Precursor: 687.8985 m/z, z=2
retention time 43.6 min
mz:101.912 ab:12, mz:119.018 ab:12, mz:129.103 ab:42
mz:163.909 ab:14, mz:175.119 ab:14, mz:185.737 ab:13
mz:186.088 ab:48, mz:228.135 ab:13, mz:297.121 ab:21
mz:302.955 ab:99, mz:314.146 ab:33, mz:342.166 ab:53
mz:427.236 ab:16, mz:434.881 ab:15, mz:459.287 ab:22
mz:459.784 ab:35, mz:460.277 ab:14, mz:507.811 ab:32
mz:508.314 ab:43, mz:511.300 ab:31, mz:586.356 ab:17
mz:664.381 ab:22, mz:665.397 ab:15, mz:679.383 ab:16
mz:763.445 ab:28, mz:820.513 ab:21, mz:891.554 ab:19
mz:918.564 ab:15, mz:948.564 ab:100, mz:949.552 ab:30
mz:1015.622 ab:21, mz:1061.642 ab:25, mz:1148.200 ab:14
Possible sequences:
* GQQIGKVVQVYR [99%]
Modifications: none
Molecular formula: C61H103N19O17
Calculated mass: 1373.7779 Da
Precursor error: +3.3 ppm
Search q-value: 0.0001
Ions assigned:
175.12,y1
664.38,y5
763.45,y6
891.55,y7
948.56,y8
1061.64,y9
186.09,b2
314.15,b3
427.24,b4
297.12,b3-NH3
679.38,prec-NH3^2

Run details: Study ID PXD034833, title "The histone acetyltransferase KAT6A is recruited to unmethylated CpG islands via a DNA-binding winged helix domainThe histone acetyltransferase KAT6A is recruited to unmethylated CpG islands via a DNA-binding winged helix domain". Source organism: Homo sapiens. Enzymatic digestion was performed using trypsin. The measurements used Q Exactive HF as the mass spectrometer and HCD for fragmentation.